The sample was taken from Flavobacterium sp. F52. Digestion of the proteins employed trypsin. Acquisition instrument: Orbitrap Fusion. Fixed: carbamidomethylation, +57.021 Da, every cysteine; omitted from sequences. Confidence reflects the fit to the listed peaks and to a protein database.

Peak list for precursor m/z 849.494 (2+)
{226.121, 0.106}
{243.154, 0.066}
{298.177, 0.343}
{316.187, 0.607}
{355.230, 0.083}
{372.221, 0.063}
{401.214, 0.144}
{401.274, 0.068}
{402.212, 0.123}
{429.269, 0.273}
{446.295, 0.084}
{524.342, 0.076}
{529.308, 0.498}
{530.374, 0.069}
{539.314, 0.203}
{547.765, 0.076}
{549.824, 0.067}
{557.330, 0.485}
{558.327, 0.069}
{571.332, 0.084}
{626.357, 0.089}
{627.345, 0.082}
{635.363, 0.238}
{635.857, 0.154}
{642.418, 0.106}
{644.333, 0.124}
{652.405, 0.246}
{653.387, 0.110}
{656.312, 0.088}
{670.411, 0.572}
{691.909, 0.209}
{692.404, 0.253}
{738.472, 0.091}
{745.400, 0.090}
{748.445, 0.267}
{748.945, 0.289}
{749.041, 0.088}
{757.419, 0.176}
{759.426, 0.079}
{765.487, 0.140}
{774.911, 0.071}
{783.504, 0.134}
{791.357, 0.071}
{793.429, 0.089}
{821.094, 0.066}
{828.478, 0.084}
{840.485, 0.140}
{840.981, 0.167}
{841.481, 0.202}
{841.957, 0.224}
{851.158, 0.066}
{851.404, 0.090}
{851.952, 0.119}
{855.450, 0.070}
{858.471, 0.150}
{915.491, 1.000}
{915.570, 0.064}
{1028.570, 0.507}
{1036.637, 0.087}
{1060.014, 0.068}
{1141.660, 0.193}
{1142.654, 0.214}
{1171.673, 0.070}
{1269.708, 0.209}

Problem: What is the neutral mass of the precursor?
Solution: The neutral mass is 1696.973 Da, from (m/z − 1.00728) × 2.

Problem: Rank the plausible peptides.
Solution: TTLLQILGTLDKPER (99%)

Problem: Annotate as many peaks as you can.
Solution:
298.177	b3-H2O
316.187	b3
401.214	y3
401.274	a4
429.269	b4
529.308	y4
539.314	b5-H2O
557.330	b5
571.332	y10 2+
626.357	y11-H2O 2+
635.363	y11 2+
642.418	a6
644.333	y5
652.405	b6-H2O
653.387	b6-NH3
670.411	b6
691.909	y12 2+
692.404	y12 2+ isotope
748.445	y13 2+
748.945	y13 2+ isotope
757.419	y6
765.487	b7-H2O
783.504	b7
840.485	prec-H2O 2+
840.981	prec-NH3 2+
841.481	prec-NH3 2+ isotope
858.471	y7
915.491	y8
1028.570	y9
1036.637	b10-H2O
1141.660	y10
1142.654	y10 isotope
1269.708	y11

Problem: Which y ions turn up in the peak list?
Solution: y3, y4, y5, y6, y7, y8, y9, y10, y11, y12 and y13.

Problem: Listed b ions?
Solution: b3, b4, b5, b6 and b7.